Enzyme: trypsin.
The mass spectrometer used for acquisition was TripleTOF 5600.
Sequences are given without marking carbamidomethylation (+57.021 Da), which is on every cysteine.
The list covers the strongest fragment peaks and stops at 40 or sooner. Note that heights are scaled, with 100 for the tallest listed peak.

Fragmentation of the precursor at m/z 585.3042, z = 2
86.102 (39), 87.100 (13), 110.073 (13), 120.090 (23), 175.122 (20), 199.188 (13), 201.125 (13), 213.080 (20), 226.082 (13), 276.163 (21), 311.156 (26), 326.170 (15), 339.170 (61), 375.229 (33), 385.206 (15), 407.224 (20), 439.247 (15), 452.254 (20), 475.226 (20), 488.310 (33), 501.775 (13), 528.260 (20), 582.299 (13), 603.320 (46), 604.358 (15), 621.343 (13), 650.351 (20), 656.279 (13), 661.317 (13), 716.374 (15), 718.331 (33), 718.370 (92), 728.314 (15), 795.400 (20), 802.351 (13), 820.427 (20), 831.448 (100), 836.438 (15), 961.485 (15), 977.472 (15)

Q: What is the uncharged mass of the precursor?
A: 1168.594 Da, obtained as 2 × (m/z − 1.00728).

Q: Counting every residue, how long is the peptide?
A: Its length is 10 residues.

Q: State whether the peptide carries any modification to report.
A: Modified: yes (cyclisation to pyroglutamate on the N-terminus).

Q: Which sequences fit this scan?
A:
1. (-17.03)-QNLLDDLVTR [99%]

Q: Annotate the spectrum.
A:
175.122 → y1
276.163 → y2
375.229 → y3
488.310 → y4
718.370 → y6
831.448 → y7
226.082 → b2
339.170 → b3
452.254 → b4
795.400 → b7
407.224 → y7-H2O^2+
201.125 → internal-VT

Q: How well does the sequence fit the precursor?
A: Taking 585.3117 as the calculated m/z, the error equals -12.8 ppm.

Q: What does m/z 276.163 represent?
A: Identity of m/z 276.163: y2 - the last 2 residues (TR), charge 1+.